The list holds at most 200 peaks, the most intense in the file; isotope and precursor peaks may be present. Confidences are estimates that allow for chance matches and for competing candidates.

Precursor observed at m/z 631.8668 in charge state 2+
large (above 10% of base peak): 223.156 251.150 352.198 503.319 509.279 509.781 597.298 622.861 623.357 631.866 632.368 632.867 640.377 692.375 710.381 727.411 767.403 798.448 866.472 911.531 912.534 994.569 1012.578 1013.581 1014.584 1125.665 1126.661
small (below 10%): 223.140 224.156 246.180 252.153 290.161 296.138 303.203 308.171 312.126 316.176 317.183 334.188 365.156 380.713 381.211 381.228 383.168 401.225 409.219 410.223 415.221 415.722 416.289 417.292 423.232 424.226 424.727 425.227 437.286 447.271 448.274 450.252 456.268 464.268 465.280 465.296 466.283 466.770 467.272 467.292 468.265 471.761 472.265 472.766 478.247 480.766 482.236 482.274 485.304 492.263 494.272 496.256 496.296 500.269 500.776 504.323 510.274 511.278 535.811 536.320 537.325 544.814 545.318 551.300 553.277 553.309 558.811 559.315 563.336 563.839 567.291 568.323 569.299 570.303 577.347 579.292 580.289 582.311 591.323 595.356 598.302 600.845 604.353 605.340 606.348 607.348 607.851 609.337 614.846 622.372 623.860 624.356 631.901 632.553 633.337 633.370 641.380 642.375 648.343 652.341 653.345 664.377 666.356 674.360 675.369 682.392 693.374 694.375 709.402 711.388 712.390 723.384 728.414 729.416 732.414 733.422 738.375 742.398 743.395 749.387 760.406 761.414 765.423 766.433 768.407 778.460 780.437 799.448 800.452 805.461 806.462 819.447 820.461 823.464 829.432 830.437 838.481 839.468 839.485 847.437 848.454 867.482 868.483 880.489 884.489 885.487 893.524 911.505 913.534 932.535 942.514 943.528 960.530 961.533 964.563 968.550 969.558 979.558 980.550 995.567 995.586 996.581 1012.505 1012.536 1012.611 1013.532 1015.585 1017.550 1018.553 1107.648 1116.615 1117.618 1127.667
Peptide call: HITLASHSIGVK
Estimated confidence: 0.99
Chemical formula: C56H95N17O16; Error: +3.8 ppm; Matched intensity: 75%; Backbone bonds with an ion: 11 of 11; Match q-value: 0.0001; Measured neutral mass: 1261.719 Da
Fragment ions:
  223.16 a(2)
  224.16 a(2) M+1
  246.18 y(2)
  251.15 b(2)
  252.15 b(2) M+1
  296.14 int(ASH)
  303.20 y(3)
  334.19 b(3)-H2O
  352.20 b(3)
  380.71 b(7)^2
  381.21 b(7)^2 M+1
  383.17 int(ASHS)
  409.22 int(LASH)
  415.22 b(8)-H2O^2
  415.72 b(8)-H2O^2 M+1
  416.29 y(4)
  417.29 y(4) M+1
  424.23 b(8)^2
  424.73 b(8)^2 M+1
  425.23 b(8)^2 M+2
  437.29 a(4)
  447.27 b(4)-H2O
  448.27 b(4)-H2O M+1
  456.27 y(9)^2
  465.28 b(4)
  471.76 b(9)-H2O^2
  472.27 b(9)-H2O^2 M+1
  472.77 b(9)-H2O^2 M+2
  480.77 b(9)^2
  485.30 y(5)-H2O
  500.27 b(10)-H2O^2
  503.32 y(5)
  504.32 y(5) M+1
  509.28 b(10)^2
  509.78 b(10)^2 M+1
  536.32 b(5)
  537.33 b(5) M+1
  558.81 b(11)^2
  559.32 b(11)^2 M+1
  563.34 y(11)^2
  563.84 y(11)^2 M+1
  595.36 a(6)
  605.34 b(6)-H2O
  606.35 b(6)-H2O M+1
  622.37 y(6)-H2O
  622.86 p-H2O^2
  623.36 b(6)
  624.36 b(6) M+1
  631.87 p^2
  632.37 p^2 M+1
  632.87 p^2 M+2
  633.37 p^2 M+3
  640.38 y(6)
  641.38 y(6) M+1
  709.40 y(7)-H2O
  710.38 y(7)-NH3
  711.39 y(7)-NH3 M+1
  712.39 y(7)-NH3 M+2
  727.41 y(7)
  728.41 y(7) M+1
  729.42 y(7) M+2
  732.41 a(7)
  733.42 a(7) M+1
  742.40 b(7)-H2O
  743.40 b(7)-H2O M+1
  760.41 b(7)
  761.41 b(7) M+1
  780.44 y(8)-H2O
  798.45 y(8)
  799.45 y(8) M+1
  800.45 y(8) M+2
  819.45 a(8)
  829.43 b(8)-H2O
  830.44 b(8)-H2O M+1
  847.44 b(8)
  893.52 y(9)-H2O
  911.53 y(9)
  912.53 y(9) M+1
  913.53 y(9) M+2
  932.54 a(9)
  942.51 b(9)-H2O
  960.53 b(9)
  994.57 y(10)-H2O
  995.57 y(10)-H2O M+1
  1012.58 y(10)
  1013.58 y(10) M+1
  1014.58 y(10) M+2
  1015.59 y(10) M+3
  1017.55 b(10)
  1018.55 b(10) M+1
  1107.65 y(11)-H2O
  1116.62 b(11)
  1125.67 y(11)
  1126.66 y(11) M+1
  1127.67 y(11) M+2

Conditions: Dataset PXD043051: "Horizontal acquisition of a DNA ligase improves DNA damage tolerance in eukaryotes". The sample was taken from Adineta vaga. Experimental condition: material: whole animal soluble protein extract. Digestion: trypsin. Spectrometer: timsTOF Pro.